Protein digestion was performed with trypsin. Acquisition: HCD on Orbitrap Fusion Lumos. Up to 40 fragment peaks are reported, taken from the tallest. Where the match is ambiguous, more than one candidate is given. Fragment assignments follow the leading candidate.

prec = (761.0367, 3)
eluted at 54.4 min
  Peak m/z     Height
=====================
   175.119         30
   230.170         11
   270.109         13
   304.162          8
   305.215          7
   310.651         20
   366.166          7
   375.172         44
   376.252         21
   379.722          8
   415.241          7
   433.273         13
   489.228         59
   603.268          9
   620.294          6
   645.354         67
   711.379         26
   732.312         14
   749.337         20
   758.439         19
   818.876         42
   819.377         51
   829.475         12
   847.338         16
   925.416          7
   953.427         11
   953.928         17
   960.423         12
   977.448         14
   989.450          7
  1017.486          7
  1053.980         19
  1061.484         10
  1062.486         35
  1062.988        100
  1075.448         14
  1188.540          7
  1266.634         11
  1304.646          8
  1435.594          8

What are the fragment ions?
- 175.119: y1
- 304.162: y2
- 620.294: y4
- 310.651: y4++
- 749.337: y5
- 375.172: y5++
- 977.448: y7
- 489.228: y7++
- 818.876: y13++
- 953.427: y16++
- 376.252: b1
- 433.273: b2
- 645.354: b4
- 758.439: b5
- 829.475: b6
- 1304.646: b10
- 603.268: y4-NH3
- 732.312: y5-NH3
- 366.166: y5-H2O++
- 847.338: y6-NH3
- 960.423: y7-NH3
- 1075.448: y8-NH3
- 1188.540: y9-NH3
- 1435.594: y11-NH3
- 270.109: int GPD
- 305.215: tag ion
- 819.377: y13++ M+1
- 953.928: y16++ M+1

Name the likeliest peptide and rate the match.
#1 [TMTpro]-AGPDLASC[Carbamidomethyl]LDIDEC[Carbamidomethyl]RER | 99%

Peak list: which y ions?
y1, y2, y4, y5, y7, y13 and y16.

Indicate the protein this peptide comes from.
Latent-transforming growth factor beta-binding protein 4 (Ltbp4, Q8K4G1), residues 994 to 1010.